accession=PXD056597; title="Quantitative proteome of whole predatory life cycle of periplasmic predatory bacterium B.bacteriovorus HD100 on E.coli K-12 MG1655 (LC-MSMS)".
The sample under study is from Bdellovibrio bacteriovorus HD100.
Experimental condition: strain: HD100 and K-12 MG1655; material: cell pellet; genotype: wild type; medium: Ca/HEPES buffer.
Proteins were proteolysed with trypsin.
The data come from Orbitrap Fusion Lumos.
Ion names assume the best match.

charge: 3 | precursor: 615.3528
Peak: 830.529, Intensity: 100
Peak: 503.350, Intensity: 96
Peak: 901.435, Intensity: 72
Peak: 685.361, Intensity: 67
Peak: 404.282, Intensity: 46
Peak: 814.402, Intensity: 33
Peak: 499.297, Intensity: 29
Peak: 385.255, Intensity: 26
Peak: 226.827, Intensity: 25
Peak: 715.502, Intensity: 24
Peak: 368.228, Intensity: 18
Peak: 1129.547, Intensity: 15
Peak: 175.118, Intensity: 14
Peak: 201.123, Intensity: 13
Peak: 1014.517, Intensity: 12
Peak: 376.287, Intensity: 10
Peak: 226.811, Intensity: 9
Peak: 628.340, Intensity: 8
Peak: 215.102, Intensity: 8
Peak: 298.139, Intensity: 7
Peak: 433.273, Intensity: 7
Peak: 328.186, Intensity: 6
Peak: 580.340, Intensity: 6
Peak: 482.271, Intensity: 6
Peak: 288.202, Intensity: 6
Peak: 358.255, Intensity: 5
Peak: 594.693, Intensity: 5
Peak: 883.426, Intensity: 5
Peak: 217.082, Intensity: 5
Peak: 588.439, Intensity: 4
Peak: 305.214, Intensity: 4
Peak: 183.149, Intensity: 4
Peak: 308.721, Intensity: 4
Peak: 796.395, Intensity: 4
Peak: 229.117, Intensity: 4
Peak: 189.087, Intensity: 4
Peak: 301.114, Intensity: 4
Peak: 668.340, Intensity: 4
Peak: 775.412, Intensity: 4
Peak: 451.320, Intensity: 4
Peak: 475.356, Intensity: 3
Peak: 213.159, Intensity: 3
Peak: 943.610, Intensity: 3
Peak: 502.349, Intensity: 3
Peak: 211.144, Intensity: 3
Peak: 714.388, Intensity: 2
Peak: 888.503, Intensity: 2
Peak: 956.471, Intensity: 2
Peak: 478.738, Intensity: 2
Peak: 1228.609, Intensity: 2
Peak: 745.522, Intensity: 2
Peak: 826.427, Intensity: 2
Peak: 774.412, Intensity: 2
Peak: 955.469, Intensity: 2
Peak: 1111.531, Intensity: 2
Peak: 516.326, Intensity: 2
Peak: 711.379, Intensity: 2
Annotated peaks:
y1 +R	175.118
y2 +I	288.202
y3 +P	385.255
y4 +N	499.297
y5 +E	628.340
y6 +G	685.361
y7 +E	814.402
y8 +S	901.435
y9 +I	1014.517
y10 +D	1129.547
y11 +V	1228.609
b1 +[TMTpro]-V	404.282
b2 +V	503.350
b4 +LV	715.502
b5 +D	830.529
b6 +I	943.610
y3-NH3	368.228
y4-NH3	482.271
y6-NH3	668.340
y7-H2O	796.395
y8-H2O	883.426
y10-H2O	1111.531
a1	376.287
a2	475.356
a3	588.439
int. PI-CO	183.149
int. SE-CO	189.087
int. IS	201.123
int. PI	211.144
int. VL	213.159
int. VD	215.102
int. SE	217.082
int. DI	229.117
int. GEN	301.114
int. LVD	328.186
cleaved tag	305.214
Peptide: [TMTpro]-VVLVDISEGENPIR, probability 0.99
Modifications: a TMTpro tag on the N-terminus | Monoisotopic mass: 1843.0376 Da | Mass error: -0.5 ppm | Share of listed intensity explained: 87% | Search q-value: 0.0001 | From protein: Transporter (Bd2546, Q6MK65) | Residues: 144-157 | Observed mass: 1843.037 Da | Residues the ladder does not order: none